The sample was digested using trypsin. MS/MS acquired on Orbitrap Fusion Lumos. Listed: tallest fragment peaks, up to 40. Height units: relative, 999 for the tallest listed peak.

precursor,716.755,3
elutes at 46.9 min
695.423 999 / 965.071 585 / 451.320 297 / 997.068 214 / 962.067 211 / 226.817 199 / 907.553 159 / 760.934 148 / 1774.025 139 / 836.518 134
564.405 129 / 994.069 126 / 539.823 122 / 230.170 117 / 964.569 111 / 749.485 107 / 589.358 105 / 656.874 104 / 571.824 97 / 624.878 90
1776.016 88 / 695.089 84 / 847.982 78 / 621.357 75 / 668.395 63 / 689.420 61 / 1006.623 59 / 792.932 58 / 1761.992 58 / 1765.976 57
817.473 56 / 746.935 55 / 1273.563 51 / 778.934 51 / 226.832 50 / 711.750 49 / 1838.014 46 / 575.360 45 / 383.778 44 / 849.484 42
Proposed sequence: [TMTpro]-M[Oxidation]K[TMTpro]EEVASGQIK[TMTpro] (firm)
Modified residues: a TMTpro tag on the N-terminus, oxidation on M1, a TMTpro tag on K2 and a TMTpro tag on K11
Monoisotopic mass: 2147.2442 Da
Precursor neutral mass: 2147.243 Da
Residues whose order the peaks leave open: M1-E4, G8-Q9
Peak identities:
695.423 999 parent-CH4SO³⁺ / 965.071 585 unknown / 451.320 297 y1 / 997.068 214 unknown / 962.067 211 unknown / 226.817 199 unknown / 907.553 159 y6 / 760.934 148 unknown / 1774.025 139 unknown / 836.518 134 y5
564.405 129 y2 / 994.069 126 unknown / 539.823 122 unknown / 230.170 117 unknown / 964.569 111 unknown / 749.485 107 y4 / 589.358 105 unknown / 656.874 104 b6²⁺ / 571.824 97 b4²⁺ / 624.878 90 unknown
1776.016 88 unknown / 695.089 84 unknown / 847.982 78 unknown / 621.357 75 b5²⁺ / 668.395 63 unknown / 689.420 61 unknown / 1006.623 59 y7 / 792.932 58 b9²⁺ / 1761.992 58 unknown / 1765.976 57 unknown
817.473 56 unknown / 746.935 55 unknown / 1273.563 51 unknown / 778.934 51 unknown / 226.832 50 unknown / 711.750 49 unknown / 1838.014 46 unknown / 575.360 45 unknown / 383.778 44 unknown / 849.484 42 unknown